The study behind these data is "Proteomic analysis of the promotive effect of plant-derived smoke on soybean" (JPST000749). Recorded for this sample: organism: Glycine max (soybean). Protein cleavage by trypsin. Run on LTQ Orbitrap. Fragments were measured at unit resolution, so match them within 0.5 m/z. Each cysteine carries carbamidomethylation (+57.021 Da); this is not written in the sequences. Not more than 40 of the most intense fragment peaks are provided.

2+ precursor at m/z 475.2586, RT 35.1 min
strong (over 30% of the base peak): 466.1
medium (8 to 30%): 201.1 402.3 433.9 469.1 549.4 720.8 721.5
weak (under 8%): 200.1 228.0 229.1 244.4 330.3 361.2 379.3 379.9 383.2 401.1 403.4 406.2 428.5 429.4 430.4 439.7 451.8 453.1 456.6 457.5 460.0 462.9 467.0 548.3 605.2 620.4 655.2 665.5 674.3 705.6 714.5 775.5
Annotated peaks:
201.1 → a2
229.1 → b2
330.3 → b3
383.2 → b4-H2O
401.1 → b4
402.3 → y4
403.4 → y4 isotope
466.1 → precursor-H2O++
548.3 → b5
549.4 → y5
605.2 → b6
620.4 → y6
721.5 → y7
775.5 → b8
Potential peptides: {"DITAFGGIR": "near certain"}
Modified residues: none; Formula: C42H68N12O13; Monoisotopic mass: 948.5029 Da; Precursor mass error: -0.2 ppm; Backbone bonds with an ion: 6 of 8; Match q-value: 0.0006; Precursor neutral mass: 948.503 Da